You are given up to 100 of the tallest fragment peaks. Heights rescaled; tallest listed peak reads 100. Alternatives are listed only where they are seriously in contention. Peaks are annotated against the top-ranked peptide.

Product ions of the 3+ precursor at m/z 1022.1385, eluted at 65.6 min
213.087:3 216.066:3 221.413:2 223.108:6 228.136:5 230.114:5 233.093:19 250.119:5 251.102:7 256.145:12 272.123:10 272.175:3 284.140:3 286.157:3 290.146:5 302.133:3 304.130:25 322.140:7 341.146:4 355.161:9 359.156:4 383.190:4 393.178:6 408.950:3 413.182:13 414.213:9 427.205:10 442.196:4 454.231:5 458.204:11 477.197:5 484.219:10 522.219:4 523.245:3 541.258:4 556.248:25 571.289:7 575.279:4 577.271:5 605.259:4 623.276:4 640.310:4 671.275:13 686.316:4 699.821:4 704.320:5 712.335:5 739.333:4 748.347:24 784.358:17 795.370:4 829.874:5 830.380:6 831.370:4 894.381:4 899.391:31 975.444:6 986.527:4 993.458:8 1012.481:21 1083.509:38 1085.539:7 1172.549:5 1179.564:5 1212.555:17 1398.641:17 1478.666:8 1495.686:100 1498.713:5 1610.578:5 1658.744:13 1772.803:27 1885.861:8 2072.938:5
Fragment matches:
mz,ion
290.146,y2
427.205,y3
556.248,y4
671.275,y5
784.358,y6
899.391,y7
1012.481,y8
1083.509,y9
1212.555,y10
1398.641,y11
699.821,y11 2+
1495.686,y12
748.347,y12 2+
1658.744,y13
829.874,y13 2+
1772.803,y14
1885.861,y15
251.102,b2
322.140,b3
393.178,b4
522.219,b5
623.276,b6
894.381,b9
993.458,b10
1478.666,y12-NH3
739.333,y12-H2O 2+
233.093,b2-H2O
304.130,b3-H2O
605.259,b6-H2O
704.320,b7-H2O
975.444,b10-H2O
223.108,a2
228.136,int(IN)
230.114,int(SAA)
256.145,int(PW-CO)
272.123,int(AAE)
284.140,int(PW)
286.157,int(VW)
302.133,int(AET)
359.156,int(SAAE)
413.182,int(PWE)
414.213,int(WIN)
458.204,int(GDVW)
484.219,int(PWEA)
712.335,int(PWEAID)
830.380,y13 2+ M+1
Proposed peptide: YSAAETVGDVWINYPWEAIDIDEHDR [very high]
Calculated monoisotopic mass: 3063.3886 Da; Mass error: +1.6 ppm; Cleavages seen: 21 of 25; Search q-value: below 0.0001; Taxon: Gibberella zeae; Stretches of unproven order: Y1-S2, V7-D9, D25-R26

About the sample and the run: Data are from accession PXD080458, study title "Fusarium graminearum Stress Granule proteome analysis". The material is from Fusarium graminearum. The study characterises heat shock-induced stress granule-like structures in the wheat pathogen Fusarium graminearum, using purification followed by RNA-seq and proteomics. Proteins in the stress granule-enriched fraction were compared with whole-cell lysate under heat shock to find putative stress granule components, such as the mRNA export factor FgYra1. Conditions of this sample: extract: stress granule-enriched fraction. The digest was prepared with trypsin. Spectra were acquired on Q Exactive.